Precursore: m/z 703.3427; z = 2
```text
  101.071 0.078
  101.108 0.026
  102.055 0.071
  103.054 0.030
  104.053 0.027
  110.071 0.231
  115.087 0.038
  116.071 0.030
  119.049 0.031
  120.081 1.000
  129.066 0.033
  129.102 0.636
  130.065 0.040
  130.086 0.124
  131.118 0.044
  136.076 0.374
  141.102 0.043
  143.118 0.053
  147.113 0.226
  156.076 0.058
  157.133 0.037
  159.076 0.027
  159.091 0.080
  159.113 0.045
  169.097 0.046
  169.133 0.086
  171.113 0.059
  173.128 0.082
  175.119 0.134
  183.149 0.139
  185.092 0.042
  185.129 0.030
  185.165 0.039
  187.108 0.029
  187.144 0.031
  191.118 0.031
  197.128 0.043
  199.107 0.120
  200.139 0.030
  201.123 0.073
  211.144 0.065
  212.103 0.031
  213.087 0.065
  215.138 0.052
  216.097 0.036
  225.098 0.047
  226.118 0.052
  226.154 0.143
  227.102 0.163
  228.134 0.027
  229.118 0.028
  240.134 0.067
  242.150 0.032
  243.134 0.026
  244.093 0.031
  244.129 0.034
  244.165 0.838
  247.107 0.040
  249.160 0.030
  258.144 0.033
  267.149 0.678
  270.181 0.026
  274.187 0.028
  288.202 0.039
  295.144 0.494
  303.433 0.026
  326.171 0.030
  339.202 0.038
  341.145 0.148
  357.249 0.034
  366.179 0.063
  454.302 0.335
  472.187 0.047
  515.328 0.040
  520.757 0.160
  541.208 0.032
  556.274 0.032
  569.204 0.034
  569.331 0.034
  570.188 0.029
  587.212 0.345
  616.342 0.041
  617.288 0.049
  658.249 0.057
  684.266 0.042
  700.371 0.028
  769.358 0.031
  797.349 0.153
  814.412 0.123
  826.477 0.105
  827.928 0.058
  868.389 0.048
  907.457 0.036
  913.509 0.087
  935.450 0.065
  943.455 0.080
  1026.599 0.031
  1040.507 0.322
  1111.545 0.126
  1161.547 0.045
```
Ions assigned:
147.113 y1 +K
244.165 y2 +P
357.249 y3 +I
454.302 y4 +P
569.331 y5 +D
700.371 y6 +M
814.412 y7 +N
943.455 y8 +E
1040.507 y9 +P
520.757 y9++
1111.545 y10 +A
556.274 y10++
295.144 b2 +FF
366.179 b3 +A
129.102 y1-H2O
130.086 y1-NH3
226.154 y2-H2O
267.149 a2
141.102 int. AP-CO
169.097 int. AP
183.149 int. PI-CO
185.092 int. DP-CO
199.107 int. PE-CO
211.144 int. PI
213.087 int. DP
216.097 int. EN-CO
227.102 int. PE
244.093 int. EN
326.171 int. DPI
341.145 int. PEN
472.187 int. PENM
587.212 int. PENMD
684.266 int. PENMDP
101.108 immonium K
102.055 immonium E
104.053 immonium M
120.081 immonium F
Candidate: FFAPENMDPIPK, firm, 99%
Theoretical neutral mass: 1404.6748 Da
Matched intensity: 67%
Backbone bonds with an ion: 10 of 11
Precursor neutral mass: 1404.671 Da
Termini: one end was not made by the enzyme
Order not fixed by the main ion series: none

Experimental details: enzyme=trypsin. Run on Q Exactive HF-X.